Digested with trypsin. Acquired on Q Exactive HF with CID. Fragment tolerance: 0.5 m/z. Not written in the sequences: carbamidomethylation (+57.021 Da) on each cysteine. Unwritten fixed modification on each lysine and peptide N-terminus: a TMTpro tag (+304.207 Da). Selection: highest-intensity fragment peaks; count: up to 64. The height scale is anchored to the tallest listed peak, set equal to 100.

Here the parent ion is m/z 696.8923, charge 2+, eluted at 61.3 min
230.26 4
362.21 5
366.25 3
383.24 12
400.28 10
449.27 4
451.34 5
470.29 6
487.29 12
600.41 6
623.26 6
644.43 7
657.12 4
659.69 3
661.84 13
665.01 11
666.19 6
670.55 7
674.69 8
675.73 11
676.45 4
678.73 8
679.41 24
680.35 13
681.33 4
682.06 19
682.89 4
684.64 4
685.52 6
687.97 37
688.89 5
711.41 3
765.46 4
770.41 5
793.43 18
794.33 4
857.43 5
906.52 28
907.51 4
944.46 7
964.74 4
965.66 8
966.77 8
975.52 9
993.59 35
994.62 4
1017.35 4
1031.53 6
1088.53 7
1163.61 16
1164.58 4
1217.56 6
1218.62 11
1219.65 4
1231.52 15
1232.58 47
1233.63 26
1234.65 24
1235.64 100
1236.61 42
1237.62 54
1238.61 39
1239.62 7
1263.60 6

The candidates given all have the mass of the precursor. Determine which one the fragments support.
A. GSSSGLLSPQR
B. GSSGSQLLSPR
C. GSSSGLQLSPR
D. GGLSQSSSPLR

Answer: A

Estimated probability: 99%
Fragment assignments: 400.28 y3, 487.29 y4, 600.41 y5, 770.41 y7, 857.43 y8, 944.46 y9, 1031.53 y10, 362.21 b1, 449.27 b2, 623.26 b4, 793.43 b6, 906.52 b7, 993.59 b8, 1218.62 b10, 383.24 y3-NH3, 470.29 y4-NH3, 975.52 b8-H2O, 765.46 a6, 965.66 a8, 687.97 prec-H2O 2+, 794.33 b6 13C, 907.51 b7 13C, 994.62 b8 13C, 1219.65 b10 13C